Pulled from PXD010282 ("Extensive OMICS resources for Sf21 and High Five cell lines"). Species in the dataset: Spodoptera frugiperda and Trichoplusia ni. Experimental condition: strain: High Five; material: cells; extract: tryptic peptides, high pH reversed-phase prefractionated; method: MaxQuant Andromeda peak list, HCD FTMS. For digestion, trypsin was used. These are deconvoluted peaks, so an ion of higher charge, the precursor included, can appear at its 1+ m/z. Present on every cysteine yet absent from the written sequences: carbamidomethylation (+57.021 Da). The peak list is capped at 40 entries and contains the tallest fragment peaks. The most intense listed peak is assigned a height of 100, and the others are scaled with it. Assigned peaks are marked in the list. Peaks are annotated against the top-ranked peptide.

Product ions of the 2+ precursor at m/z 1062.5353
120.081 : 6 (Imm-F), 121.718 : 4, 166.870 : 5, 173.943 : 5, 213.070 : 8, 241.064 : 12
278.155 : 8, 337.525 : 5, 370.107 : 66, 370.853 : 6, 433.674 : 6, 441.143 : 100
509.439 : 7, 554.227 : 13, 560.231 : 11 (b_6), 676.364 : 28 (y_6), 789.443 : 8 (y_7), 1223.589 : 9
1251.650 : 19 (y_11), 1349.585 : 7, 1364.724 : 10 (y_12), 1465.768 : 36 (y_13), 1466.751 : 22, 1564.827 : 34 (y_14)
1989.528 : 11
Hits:
1) DSGSNVVTINNSFIGLMDLK (very likely, 90%)
Modifications: none | Elemental formula: C91H150N24O32S | Error: -0.4 ppm | Explained intensity: 34% | Backbone bonds with an ion: 6 of 19 | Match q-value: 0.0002 | Organism: Trichoplusia ni | Measured neutral mass: 2123.056 Da | Order not shown by the fragments: D1-V6, N10-F13, G15-K20